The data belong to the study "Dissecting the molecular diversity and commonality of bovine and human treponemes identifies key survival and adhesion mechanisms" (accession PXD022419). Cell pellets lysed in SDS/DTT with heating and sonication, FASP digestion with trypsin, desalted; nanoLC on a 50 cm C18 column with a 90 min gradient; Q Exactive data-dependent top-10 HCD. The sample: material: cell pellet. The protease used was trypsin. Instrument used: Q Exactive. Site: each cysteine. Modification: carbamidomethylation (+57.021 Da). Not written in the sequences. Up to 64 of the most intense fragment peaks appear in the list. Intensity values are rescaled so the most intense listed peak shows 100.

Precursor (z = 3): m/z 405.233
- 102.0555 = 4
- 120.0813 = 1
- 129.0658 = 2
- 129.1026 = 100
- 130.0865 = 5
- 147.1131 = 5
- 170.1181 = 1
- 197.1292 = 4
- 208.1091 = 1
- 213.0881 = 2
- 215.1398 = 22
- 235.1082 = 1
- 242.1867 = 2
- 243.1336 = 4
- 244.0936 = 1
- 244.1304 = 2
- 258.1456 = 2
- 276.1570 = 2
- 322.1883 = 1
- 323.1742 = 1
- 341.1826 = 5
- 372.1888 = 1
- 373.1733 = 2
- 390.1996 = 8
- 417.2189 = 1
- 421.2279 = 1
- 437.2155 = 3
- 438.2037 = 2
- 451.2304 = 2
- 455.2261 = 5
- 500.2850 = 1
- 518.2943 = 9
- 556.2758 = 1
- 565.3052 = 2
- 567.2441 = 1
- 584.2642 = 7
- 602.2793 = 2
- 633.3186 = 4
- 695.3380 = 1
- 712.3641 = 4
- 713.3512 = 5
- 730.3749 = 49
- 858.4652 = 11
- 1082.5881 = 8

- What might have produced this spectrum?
  IEIKPDKNEK (0.99)

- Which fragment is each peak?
  102.0555 -> immonium E | 129.1026 -> y1-H2O | 130.0865 -> y1-NH3 | 147.1131 -> y1 | 213.0881 -> int(PD) | 215.1398 -> a2 | 242.1867 -> int(IK) | 243.1336 -> b2 | 244.0936 -> int(NE) | 244.1304 -> int(DK) | 258.1456 -> y2-H2O | 276.1570 -> y2 | 341.1826 -> int(KPD) | 372.1888 -> y3-H2O | 373.1733 -> y3-NH3 | 390.1996 -> y3 | 421.2279 -> y7-NH3^2 | 455.2261 -> int(PDKN) | 500.2850 -> y4-H2O | 518.2943 -> y4 | 584.2642 -> int(PDKNE) | 633.3186 -> y5 | 712.3641 -> y6-H2O | 713.3512 -> y6-NH3 | 730.3749 -> y6 | 858.4652 -> y7 | 1082.5881 -> y9-H2O

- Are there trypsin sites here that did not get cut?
  The number of missed sites is 1: after K7.

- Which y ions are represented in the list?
  y1, y2, y3, y4, y5, y6 and y7.

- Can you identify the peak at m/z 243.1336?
  m/z 243.1336 is labelled b2, which refers to the first 2 residues (IE), charge 1+.